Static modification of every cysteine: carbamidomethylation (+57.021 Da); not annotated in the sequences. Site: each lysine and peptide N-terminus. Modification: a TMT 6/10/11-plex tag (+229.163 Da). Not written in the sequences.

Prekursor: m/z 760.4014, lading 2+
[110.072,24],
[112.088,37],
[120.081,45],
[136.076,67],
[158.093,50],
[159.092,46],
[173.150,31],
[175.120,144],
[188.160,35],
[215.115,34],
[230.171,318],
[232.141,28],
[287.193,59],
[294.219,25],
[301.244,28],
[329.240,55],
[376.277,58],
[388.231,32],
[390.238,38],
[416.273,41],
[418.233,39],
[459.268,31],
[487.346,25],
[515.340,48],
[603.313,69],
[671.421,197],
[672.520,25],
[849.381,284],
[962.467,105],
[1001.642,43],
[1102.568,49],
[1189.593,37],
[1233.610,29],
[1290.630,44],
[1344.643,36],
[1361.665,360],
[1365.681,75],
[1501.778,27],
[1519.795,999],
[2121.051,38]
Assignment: GMGGAMDLVAGVGR, probability 0.99
PTMs: only the fixed ones; Error: +2.2 ppm; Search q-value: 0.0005; Neutral mass: 1518.788 Da; Residues whose order the peaks leave open: G3-A5, M6-D7
Fragment matches: 175.120: y1, 232.141: y2, 388.231: y4, 459.268: y5, 671.421: y7, 1102.568: y12, 1233.610: y13, 287.193: b1, 418.233: b2, 603.313: b5, 849.381: b7, 962.467: b8, 1189.593: b11, 158.093: y1-NH3, 215.115: y2-NH3, 390.238: a2, 1519.795: precursor, 112.088: Imm-R-NH3, 230.171: tag ion

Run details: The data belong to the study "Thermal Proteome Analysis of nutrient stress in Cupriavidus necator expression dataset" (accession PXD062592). Sample origin: Cupriavidus necator H16. Sample conditions: strain: H16; material: cells. Digestion enzyme: trypsin. Mass spectrometer used: Q Exactive. Peaks come from MaxQuant's processed lists, in which most multiply charged fragments are given as 1+.